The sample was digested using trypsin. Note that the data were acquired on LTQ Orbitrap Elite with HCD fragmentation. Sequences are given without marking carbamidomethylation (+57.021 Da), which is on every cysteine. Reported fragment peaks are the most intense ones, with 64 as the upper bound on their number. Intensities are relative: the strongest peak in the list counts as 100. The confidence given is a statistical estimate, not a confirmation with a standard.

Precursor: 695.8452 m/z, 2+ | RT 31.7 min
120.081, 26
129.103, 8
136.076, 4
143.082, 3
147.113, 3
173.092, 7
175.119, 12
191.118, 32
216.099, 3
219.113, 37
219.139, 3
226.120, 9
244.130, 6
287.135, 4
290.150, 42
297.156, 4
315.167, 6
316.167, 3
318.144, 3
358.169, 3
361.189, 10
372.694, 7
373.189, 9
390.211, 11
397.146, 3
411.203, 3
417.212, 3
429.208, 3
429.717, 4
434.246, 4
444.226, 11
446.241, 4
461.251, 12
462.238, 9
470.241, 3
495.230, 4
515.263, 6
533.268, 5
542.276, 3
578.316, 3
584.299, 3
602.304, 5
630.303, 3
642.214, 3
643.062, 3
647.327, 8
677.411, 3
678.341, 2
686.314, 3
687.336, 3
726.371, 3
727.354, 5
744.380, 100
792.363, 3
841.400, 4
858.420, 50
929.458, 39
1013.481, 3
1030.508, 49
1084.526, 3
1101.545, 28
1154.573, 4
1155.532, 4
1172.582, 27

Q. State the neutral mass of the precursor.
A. Subtract 1.00728 from the m/z and multiply the result by 2: 1389.676 Da.

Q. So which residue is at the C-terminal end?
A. Arginine, symbol R.

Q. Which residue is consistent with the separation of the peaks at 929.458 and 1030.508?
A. The spacing of 101.050 matches threonine (T), whose residue mass is 101.048.

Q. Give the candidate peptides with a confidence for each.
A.
#1 AFAATANPWASQR | very strong, 99%

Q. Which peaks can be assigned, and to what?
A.
- immonium F, 120.081
- int AA, 143.082
- int AT, 173.092
- y1, 175.119
- a2, 191.118
- int SQ, 216.099
- b2, 219.113
- int AAT-H2O, 226.120
- int AAT, 244.130
- int TAN, 287.135
- b3, 290.150
- int AATA, 315.167
- b4, 361.189
- y6^2, 372.694
- y3-NH3, 373.189
- y3, 390.211
- y7^2, 429.717
- b5-H2O, 444.226
- y4, 461.251
- b5, 462.238
- b6-H2O, 515.263
- b6, 533.268
- y10-H2O^2, 542.276
- y5-NH3, 630.303
- b7, 647.327
- precursor-NH3^2, 687.336
- b8-H2O, 726.371
- b8-NH3, 727.354
- b8, 744.380
- y7-NH3, 841.400
- y7, 858.420
- y8, 929.458
- y9-NH3, 1013.481
- y9, 1030.508
- y10-NH3, 1084.526
- y10, 1101.545
- y11-H2O, 1154.573
- y11, 1172.582

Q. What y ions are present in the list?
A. y1, y3, y4, y6, y7, y8, y9, y10 and y11.

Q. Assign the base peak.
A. It is b8 at m/z 744.380: the first 8 residues (AFAATANP), charge 1+.

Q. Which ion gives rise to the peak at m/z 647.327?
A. m/z 647.327 = b7; the first 7 residues (AFAATAN), charge 1+.

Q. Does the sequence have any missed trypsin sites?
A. The peptide contains none.